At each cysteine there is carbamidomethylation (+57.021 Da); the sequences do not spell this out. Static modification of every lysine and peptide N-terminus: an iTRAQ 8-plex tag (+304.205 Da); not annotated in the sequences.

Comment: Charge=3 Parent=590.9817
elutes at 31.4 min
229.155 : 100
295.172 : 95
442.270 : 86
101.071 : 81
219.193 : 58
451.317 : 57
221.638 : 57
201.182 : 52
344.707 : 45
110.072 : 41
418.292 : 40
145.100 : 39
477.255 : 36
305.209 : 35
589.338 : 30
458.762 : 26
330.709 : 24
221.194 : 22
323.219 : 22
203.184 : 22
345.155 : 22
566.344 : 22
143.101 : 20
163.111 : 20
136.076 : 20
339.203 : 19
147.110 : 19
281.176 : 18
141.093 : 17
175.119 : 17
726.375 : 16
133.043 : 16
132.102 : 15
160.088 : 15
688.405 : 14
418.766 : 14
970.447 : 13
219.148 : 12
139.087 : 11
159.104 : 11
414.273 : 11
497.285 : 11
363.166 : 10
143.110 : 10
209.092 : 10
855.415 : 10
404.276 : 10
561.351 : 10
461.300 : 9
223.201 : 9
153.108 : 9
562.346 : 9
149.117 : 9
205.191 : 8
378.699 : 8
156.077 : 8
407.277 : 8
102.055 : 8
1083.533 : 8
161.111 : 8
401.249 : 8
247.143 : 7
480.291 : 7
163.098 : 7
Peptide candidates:
1. HFVLDECDK - 0.99
Modifications: only the fixed ones
Elemental formula: C64[13C]14H123N19[15N]2O23S
Explained intensity: 40%
Bond coverage: 8 of 8
Fragment assignments: 451.317: y1, 566.344: y2, 726.375: y3, 855.415: y4, 970.447: y5, 1083.533: y6, 442.270: b1, 221.638: b1^2, 589.338: b2, 295.172: b2^2, 688.405: b3, 344.707: b3^2, 401.249: b4^2, 458.762: b5^2, 414.273: a1, 102.055: Imm-E, 110.072: Imm-H, 133.043: Imm-C(cam), 305.209: cleaved tag

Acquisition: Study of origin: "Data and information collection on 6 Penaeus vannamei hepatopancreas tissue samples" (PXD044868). Species: Penaeus vannamei. The protease used was trypsin. Instrument for these spectra: Q Exactive HF.